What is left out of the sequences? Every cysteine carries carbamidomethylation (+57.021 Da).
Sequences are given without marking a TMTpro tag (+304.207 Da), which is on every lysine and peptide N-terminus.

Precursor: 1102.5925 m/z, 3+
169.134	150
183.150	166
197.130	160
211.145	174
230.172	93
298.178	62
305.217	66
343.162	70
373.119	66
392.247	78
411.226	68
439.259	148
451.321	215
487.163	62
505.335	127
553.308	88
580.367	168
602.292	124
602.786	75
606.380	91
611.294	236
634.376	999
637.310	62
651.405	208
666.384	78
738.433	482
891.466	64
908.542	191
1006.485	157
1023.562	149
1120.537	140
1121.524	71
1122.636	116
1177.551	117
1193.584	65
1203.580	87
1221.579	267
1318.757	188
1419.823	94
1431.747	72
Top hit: SLEPCDNTPIIDNITPVVDGISAEK [almost certain]
PTMs: only the fixed ones | Chemical formula: C131[13C]14H239N31[15N]4O49S | Precursor error: +6.0 ppm | Matched intensity: 86% | Bond coverage: 16 of 24 | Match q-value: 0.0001 | Precursor neutral mass: 3304.756 Da | Order taken from the database: P4-C5, P9-I14, P16-V17, G20-I21
Interpreted peaks:
| m/z | ion |
|---|---|
| 169.134 | internal PV-CO |
| 183.150 | internal PI-CO |
| 197.130 | internal PV |
| 211.145 | internal PI |
| 298.178 | internal TPV |
| 305.217 | intact tag |
| 343.162 | internal IDN |
| 373.119 | internal PCD |
| 392.247 | b1 |
| 411.226 | internal PVVD |
| 439.259 | internal PIID |
| 451.321 | y1 |
| 487.163 | internal PCDN |
| 505.335 | b2 |
| 553.308 | y8-NH3++ |
| 580.367 | y2 |
| 606.380 | a3 |
| 634.376 | b3 |
| 651.405 | y3 |
| 666.384 | internal PIIDNI |
| 738.433 | y4 |
| 891.466 | b5 |
| 908.542 | y6 |
| 1006.485 | b6 |
| 1023.562 | y7 |
| 1120.537 | b7 |
| 1122.636 | y8 |
| 1193.584 | a8 |
| 1203.580 | b8-H2O |
| 1221.579 | b8 |
| 1318.757 | y10 |
| 1419.823 | y11 |

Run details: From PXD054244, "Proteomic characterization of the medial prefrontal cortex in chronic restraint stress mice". Taxon: Mus musculus. Conditions of this sample: material: medial prefrontal cortex. The proteins were cleaved with trypsin. MS instrument: Orbitrap Fusion Lumos.